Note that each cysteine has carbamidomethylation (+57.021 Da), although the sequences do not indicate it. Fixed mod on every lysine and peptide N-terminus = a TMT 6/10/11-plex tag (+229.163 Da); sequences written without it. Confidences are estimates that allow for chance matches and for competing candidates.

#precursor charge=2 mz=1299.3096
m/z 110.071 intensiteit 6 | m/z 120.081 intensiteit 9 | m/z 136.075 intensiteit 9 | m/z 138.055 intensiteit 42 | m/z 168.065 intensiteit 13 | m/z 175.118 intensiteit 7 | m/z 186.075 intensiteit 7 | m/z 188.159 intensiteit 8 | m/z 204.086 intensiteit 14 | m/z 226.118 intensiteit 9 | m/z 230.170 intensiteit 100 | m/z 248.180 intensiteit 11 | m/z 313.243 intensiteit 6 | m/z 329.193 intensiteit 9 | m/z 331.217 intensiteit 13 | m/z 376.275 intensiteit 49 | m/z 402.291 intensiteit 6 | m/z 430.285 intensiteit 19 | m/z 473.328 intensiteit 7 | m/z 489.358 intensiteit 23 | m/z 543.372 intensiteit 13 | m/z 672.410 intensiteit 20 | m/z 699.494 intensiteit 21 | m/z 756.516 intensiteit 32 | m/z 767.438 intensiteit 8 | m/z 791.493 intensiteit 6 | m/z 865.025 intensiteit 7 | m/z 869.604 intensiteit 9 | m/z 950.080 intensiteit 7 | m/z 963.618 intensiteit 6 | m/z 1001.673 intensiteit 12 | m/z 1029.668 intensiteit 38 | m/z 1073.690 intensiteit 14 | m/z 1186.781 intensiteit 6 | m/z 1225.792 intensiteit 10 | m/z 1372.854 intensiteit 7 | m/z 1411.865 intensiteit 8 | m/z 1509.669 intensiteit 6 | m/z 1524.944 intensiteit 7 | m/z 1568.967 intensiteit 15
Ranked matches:
- TVIEKPVWLGFLGPIIK, probability 0.90
Modified residues: only the fixed ones
Precursor mass error: -10.9 ppm
Cleavages seen: 14 of 16
Protein match: ferroxidase (CP, A0A3Q1NJB1)
Location: 82-98
Taxon: Bos taurus
Assignments: 120.081 imm. F, 230.170 tag ion, 331.217 b1, 376.275 y1, 402.291 a2, 430.285 b2, 489.358 y2, 543.372 b3, 672.410 b4, 699.494 y4, 756.516 y5, 791.493 b10(2+), 865.025 b11(2+), 869.604 y6, 950.080 b13(2+), 963.618 y13(2+), 1001.673 a5, 1029.668 b5, 1073.690 y8, 1186.781 y9, 1225.792 b7, 1372.854 y10, 1411.865 b8, 1524.944 b9, 1568.967 y12

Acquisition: Material from Bos taurus was analysed. Cleaved with trypsin. Instrument of acquisition: Q Exactive.